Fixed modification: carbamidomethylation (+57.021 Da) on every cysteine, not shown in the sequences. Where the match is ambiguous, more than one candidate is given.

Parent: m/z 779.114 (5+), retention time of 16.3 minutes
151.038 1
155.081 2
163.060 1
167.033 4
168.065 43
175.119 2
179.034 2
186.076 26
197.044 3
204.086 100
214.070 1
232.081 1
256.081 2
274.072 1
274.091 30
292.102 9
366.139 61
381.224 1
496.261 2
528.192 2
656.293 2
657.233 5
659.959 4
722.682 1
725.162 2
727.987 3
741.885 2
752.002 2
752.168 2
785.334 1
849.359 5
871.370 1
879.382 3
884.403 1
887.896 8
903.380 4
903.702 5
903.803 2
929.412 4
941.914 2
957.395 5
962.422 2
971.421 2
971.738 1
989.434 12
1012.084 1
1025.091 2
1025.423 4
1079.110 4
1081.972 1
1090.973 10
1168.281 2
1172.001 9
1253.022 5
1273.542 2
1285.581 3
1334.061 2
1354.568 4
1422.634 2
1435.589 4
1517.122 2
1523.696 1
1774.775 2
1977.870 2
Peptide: N[+2116.7564]HTHGACLVECPSHR - probable
Elemental formula: C152H243N33O81S2 | Calculated monoisotopic mass: 3890.5352 Da | Intensity explained: 78% | Measured neutral mass: 3890.534 Da | Residues the ladder does not order: N1-T3, G5-L8, P12-H14
Interpreted peaks:
151.038 1 n/a
155.081 2 n/a
163.060 1 n/a
167.033 4 n/a
168.065 43 HexNAc-2H2O oxonium
175.119 2 y1
179.034 2 n/a
186.076 26 HexNAc-H2O oxonium
197.044 3 n/a
204.086 100 HexNAc oxonium
214.070 1 n/a
232.081 1 n/a
256.081 2 n/a
274.072 1 n/a
274.091 30 NeuAc-H2O oxonium
292.102 9 NeuAc oxonium
366.139 61 HexHexNAc oxonium
381.224 1 n/a
496.261 2 y4
528.192 2 Hex2HexNAc oxonium
656.293 2 y5
657.233 5 HexHexNAcNeuAc oxonium
659.959 4 Y1+++
722.682 1 n/a
725.162 2 n/a
727.987 3 n/a
741.885 2 n/a
752.002 2 n/a
752.168 2 n/a
785.334 1 y6
849.359 5 n/a
871.370 1 n/a
879.382 3 n/a
884.403 1 y7
887.896 8 Y0++
903.380 4 n/a
903.702 5 n/a
903.803 2 n/a
929.412 4 n/a
941.914 2 n/a
957.395 5 n/a
962.422 2 n/a
971.421 2 n/a
971.738 1 n/a
989.434 12 Y1++
1012.084 1 n/a
1025.091 2 n/a
1025.423 4 n/a
1079.110 4 n/a
1081.972 1 n/a
1090.973 10 Y2++
1168.281 2 n/a
1172.001 9 Y3++
1253.022 5 Y4++
1273.542 2 n/a
1285.581 3 y11
1334.061 2 Y5++
1354.568 4 n/a
1422.634 2 y12
1435.589 4 n/a
1517.122 2 n/a
1523.696 1 n/a
1774.775 2 Y0
1977.870 2 Y1

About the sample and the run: Enzyme used for proteolysis: trypsin. Fragmentation was done with HCD.